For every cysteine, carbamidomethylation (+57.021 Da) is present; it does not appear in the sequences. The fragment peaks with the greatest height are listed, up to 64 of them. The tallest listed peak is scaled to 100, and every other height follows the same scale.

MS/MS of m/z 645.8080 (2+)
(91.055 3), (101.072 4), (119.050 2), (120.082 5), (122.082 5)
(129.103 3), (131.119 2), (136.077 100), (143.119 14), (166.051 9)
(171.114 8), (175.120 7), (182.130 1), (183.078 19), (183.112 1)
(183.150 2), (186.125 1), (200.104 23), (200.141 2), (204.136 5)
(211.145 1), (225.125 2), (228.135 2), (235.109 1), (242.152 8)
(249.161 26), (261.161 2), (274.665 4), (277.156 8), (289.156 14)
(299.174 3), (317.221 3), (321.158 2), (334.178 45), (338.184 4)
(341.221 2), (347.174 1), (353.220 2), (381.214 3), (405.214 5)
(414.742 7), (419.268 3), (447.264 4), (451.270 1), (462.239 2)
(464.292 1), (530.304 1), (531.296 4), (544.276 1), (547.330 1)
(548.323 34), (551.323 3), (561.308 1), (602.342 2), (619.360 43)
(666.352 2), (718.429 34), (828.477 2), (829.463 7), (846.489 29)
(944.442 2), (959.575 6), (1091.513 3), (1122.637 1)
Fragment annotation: y2 = 204.136, y3 = 317.221, y4 = 464.292, y5 = 551.323, y6 = 666.352, y8 = 944.442, y9 = 1091.513, b2 = 200.104, b3 = 347.174, y1-H2O = 129.103, y2-H2O = 186.125, y4-NH3 = 447.264, b2-NH3 = 183.078, internal-SFLG = 405.214, Q immonium = 101.072, F immonium = 120.082, Y immonium = 136.077
Best candidate: AQFDYDSFLGK (99%)
Modifications: none | Theoretical neutral mass: 1289.5928 Da | Measured neutral mass: 1289.601 Da | Order taken from the database: A1-Q2, D4-Y5, G10-K11

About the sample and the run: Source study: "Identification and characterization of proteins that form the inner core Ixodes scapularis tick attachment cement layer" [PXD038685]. The study's record names Ixodes scapularis and Oryctolagus cuniculus. The study identifies proteins forming the inner core layer of Ixodes scapularis attachment cement, aiming to find targets whose disruption would prevent tick feeding. Cement was isolated by laser-capture microdissection from cryosections of rabbit skin biopsies at sites where adult female ticks had been attached for 6 h or 24 h, and proteins were identified by LC-MS/MS, with unfed tick mouthparts used for comparison. Recorded for this sample: extract: urea protein extract, trypsin digest. The peptides come from proteins digested with trypsin. Data acquired on Q Exactive HF.